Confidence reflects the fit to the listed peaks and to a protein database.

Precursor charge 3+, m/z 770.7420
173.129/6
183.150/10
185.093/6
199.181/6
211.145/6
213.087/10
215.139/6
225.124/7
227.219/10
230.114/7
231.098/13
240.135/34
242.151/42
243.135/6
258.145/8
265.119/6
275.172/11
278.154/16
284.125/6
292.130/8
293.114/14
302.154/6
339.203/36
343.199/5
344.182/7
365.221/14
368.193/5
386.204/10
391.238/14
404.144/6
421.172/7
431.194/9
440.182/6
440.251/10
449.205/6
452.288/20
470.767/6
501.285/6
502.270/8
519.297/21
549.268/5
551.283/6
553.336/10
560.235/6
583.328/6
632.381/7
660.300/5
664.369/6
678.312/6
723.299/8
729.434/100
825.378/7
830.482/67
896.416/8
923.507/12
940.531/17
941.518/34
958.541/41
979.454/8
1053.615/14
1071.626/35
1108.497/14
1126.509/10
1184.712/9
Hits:
  GSLQYEFATEILQTPIQLMK [tentative]
  GSLQYEFATEILQTPLQLMK [tentative]
Labelled peaks for the first candidate:
173.129/6 (?)
183.150/10 (internal-PI-CO)
185.093/6 (?)
199.181/6 (?)
211.145/6 (internal-PI)
213.087/10 (internal-TE-H2O)
215.139/6 (internal-EI-CO)
225.124/7 (internal-EI-H2O)
227.219/10 (?)
230.114/7 (internal-QT)
231.098/13 (internal-TE)
240.135/34 (b3-H2O)
242.151/42 (internal-LQ)
243.135/6 (internal-EI)
258.145/8 (b3)
265.119/6 (internal-YE-CO)
275.172/11 (?)
278.154/16 (y2)
284.125/6 (?)
292.130/8 (internal-QY)
293.114/14 (internal-YE)
302.154/6 (?)
339.203/36 (internal-PIQ)
343.199/5 (internal-LQT)
344.182/7 (internal-TEI)
365.221/14 (y6++)
368.193/5 (b4-H2O)
386.204/10 (b4)
391.238/14 (y3)
404.144/6 (?)
421.172/7 (internal-QYE)
431.194/9 (?)
440.182/6 (internal-YEF)
440.251/10 (internal-LQTP)
449.205/6 (internal-EFAT)
452.288/20 (internal-PIQL)
470.767/6 (y8-H2O++)
501.285/6 (y4-H2O)
502.270/8 (y4-NH3)
519.297/21 (y4)
549.268/5 (b5)
551.283/6 (?)
553.336/10 (?)
560.235/6 (?)
583.328/6 (internal-PIQLM)
632.381/7 (y5)
660.300/5 (b6-H2O)
664.369/6 (?)
678.312/6 (b6)
723.299/8 (?)
729.434/100 (y6)
825.378/7 (b7)
830.482/67 (y7)
896.416/8 (b8)
923.507/12 (?)
940.531/17 (y8-H2O)
941.518/34 (y8-NH3)
958.541/41 (y8)
979.454/8 (b9-H2O)
1053.615/14 (y9-H2O)
1071.626/35 (y9)
1108.497/14 (b10-H2O)
1126.509/10 (b10)
1184.712/9 (y10)

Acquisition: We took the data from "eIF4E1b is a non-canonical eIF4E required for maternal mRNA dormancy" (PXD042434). The biological material was derived from Danio rerio. The enzyme used for digestion was trypsin. Fragmentation by HCD.